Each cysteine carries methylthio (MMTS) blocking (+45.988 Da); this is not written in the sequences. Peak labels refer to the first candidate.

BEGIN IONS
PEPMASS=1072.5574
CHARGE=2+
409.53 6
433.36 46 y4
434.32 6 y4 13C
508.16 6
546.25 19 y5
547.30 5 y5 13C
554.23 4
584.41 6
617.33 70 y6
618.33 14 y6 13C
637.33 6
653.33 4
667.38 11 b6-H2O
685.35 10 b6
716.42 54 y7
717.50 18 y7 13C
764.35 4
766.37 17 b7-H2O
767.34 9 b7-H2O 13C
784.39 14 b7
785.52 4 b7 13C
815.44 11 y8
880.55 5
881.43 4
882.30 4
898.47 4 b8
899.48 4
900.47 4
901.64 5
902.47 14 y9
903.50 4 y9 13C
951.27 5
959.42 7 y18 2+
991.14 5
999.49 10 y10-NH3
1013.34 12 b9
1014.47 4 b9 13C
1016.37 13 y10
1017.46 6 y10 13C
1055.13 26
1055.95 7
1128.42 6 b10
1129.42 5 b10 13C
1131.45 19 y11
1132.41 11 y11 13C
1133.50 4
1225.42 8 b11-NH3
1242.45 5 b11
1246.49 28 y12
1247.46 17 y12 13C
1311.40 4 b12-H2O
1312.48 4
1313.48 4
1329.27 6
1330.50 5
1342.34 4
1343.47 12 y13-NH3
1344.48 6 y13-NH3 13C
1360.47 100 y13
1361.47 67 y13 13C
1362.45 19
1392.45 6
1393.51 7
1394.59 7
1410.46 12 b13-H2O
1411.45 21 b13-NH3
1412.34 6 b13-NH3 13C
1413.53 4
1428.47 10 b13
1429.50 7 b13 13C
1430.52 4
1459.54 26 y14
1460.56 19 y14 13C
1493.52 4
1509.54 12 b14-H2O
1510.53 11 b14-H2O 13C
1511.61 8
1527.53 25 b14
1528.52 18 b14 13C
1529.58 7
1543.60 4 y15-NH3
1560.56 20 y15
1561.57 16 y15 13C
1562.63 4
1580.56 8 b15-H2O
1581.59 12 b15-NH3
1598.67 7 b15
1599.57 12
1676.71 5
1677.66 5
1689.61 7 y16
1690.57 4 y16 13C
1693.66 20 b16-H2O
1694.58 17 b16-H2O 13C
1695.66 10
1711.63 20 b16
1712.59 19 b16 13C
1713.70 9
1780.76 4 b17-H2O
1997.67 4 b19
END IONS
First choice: LLVEETVNDDNSVVALSQAK
Estimated confidence: near certain, 99%
Modifications: none; Theoretical neutral mass: 2143.1008 Da; Mass error: -0.3 ppm; Intensity explained: 81%; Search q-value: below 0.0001

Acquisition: In terms of species, the sample is from Bemisia tabaci. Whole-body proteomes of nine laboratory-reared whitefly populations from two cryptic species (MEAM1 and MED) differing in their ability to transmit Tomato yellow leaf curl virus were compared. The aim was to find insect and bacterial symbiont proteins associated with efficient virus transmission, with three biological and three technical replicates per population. The enzyme used for digestion was trypsin. Note that the instrument was LTQ Orbitrap Velos. Fragments were measured at unit resolution, so match them within 0.5 m/z.